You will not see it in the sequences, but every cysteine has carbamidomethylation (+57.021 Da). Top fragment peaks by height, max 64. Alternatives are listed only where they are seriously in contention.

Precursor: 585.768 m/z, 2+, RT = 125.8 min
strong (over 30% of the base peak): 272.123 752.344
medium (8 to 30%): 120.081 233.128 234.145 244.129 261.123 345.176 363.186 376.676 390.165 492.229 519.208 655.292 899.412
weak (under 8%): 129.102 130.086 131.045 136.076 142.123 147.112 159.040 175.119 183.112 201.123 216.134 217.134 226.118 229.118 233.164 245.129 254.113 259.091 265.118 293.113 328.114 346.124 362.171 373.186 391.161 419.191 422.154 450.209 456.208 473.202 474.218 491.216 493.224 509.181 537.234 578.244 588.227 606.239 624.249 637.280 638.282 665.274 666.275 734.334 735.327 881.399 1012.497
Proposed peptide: [Carbamyl]-DLFPYEESK [almost certain]
Chemical formula: C53H75N11O19; Calculated mass: 1169.5241 Da; Explained intensity: 88%; From protein: Hepatoma-derived growth factor (HDGF, P51858); Neutral mass: 1169.521 Da
Identified fragments: 120.081 = imm. F; 129.102 = y1-H2O; 130.086 = y1-NH3; 131.045 = a1; 136.076 = imm. Y; 147.112 = y1; 159.040 = b1; 216.134 = y2-H2O; 217.134 = internal FP-CO; 233.128 = internal PY-CO; 234.145 = y2; 244.129 = a2; 245.129 = internal FP; 254.113 = b2-H2O; 259.091 = internal EE; 261.123 = internal PY; 265.118 = internal YE-CO; 272.123 = b2; 293.113 = internal YE; 328.114 = internal EES-H2O; 345.176 = y3-H2O; 346.124 = internal EES; 363.186 = y3; 376.676 = y6++; 390.165 = internal PYE; 419.191 = b3; 422.154 = internal YEE; 450.209 = y7++; 474.218 = y4-H2O; 492.229 = y4; 519.208 = internal PYEE; 537.234 = internal FPYE; 606.239 = internal PYEES; 637.280 = y5-H2O; 655.292 = y5; 734.334 = y6-H2O; 752.344 = y6; 881.399 = y7-H2O; 899.412 = y7; 1012.497 = y8

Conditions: The sample is from Homo sapiens. Sample details: run type: fraction series; strain: HEK293; material: cells; dose: 250 µg peptide; fraction: 01. Protease: trypsin. Spectra were acquired by HCD fragmentation.